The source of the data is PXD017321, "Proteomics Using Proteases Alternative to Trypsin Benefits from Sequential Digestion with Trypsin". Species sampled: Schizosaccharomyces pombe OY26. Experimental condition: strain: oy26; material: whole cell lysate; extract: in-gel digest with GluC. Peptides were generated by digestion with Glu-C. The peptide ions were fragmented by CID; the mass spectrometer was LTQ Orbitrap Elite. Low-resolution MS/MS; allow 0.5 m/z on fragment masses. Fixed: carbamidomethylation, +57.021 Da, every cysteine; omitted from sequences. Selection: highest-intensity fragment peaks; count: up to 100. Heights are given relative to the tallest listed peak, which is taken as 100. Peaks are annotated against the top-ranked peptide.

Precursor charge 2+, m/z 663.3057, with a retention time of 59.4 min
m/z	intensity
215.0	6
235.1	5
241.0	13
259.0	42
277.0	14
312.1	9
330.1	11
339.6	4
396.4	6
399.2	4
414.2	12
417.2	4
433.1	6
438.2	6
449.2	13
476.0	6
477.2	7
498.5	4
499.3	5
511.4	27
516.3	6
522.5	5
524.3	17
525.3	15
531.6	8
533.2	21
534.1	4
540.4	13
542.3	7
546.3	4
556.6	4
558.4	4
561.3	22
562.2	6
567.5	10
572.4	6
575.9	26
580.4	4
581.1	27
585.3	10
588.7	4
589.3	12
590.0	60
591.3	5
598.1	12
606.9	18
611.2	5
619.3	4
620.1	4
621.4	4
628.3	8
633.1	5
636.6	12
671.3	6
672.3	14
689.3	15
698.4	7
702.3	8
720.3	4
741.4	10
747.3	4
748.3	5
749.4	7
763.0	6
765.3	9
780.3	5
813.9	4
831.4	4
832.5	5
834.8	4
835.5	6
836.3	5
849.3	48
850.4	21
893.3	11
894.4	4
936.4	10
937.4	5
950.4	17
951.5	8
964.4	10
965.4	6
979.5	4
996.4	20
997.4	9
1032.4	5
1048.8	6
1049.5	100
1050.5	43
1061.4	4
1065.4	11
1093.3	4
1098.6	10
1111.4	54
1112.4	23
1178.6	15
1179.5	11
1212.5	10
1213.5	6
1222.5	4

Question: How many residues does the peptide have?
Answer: The peptide is 11 residues long.

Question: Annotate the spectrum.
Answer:
* 277.0 = y2 +EE
* 433.1 = y4 +GV
* 561.3 = y5 +K
* 689.3 = y6 +Q
* 849.3 = y7 +C
* 996.4 = y8 +F
* 1111.4 = y9 +D
* 1212.5 = y10 +T
* 606.9 = y10++
* 330.1 = b3 +ITD
* 477.2 = b4 +F
* 765.3 = b6 +CQ
* 893.3 = b7 +K
* 950.4 = b8 +G
* 1049.5 = b9 +V
* 1178.6 = b10 +E
* 590.0 = b10++
* 671.3 = y6-H2O
* 672.3 = y6-NH3
* 831.4 = y7-H2O
* 979.5 = y8-NH3
* 312.1 = b3-H2O
* 619.3 = b5-H2O
* 747.3 = b6-H2O
* 748.3 = b6-NH3
* 1032.4 = b9-NH3
* 449.2 = a4
* 562.2 = y5 13C
* 850.4 = y7 13C
* 894.4 = b7 13C
* 951.5 = b8 13C
* 997.4 = y8 13C
* 1050.5 = b9 13C
* 1112.4 = y9 13C
* 1179.5 = b10 13C
* 1213.5 = y10 13C

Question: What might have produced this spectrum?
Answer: ITDFCQKGVEE (0.99)

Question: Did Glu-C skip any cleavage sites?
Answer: 1, located after E10.

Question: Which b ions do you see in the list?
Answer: b3, b4, b6, b7, b8, b9 and b10.

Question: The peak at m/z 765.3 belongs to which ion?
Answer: mz=765.3; ion=b6; description=the first 6 residues (ITDFCQ), charge 1+